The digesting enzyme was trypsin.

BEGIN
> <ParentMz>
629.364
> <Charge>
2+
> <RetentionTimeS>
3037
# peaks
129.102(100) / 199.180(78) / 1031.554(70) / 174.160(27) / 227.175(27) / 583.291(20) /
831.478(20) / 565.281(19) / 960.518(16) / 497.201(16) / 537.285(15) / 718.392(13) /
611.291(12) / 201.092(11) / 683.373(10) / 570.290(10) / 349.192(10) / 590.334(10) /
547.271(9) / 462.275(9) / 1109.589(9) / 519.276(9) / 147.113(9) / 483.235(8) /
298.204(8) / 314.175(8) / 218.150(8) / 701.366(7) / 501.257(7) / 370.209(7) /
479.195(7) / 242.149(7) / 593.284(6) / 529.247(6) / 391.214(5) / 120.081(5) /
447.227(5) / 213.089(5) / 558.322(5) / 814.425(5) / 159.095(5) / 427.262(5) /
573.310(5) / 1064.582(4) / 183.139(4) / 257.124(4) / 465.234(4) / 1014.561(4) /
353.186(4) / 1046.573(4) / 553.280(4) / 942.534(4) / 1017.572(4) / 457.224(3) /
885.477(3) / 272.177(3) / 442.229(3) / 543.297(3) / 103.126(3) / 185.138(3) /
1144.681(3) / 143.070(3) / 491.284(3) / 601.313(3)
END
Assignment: LIAELQQIMAK (almost certain)
Elemental formula: C56H100N14O16S; Calculated mass: 1256.7162 Da; Share of listed intensity explained: 54%; Measured neutral mass: 1256.713 Da
Assigned peaks: 147.113 y1 | 218.150 y2 | 349.192 y3 | 462.275 y4 | 590.334 y5 | 718.392 y6 | 831.478 y7 | 960.518 y8 | 1031.554 y9 | 227.175 b2 | 129.102 y1-H2O | 573.310 y5-NH3 | 701.366 y6-NH3 | 199.180 a2 | 370.209 int. LQQ | 442.229 int. AELQ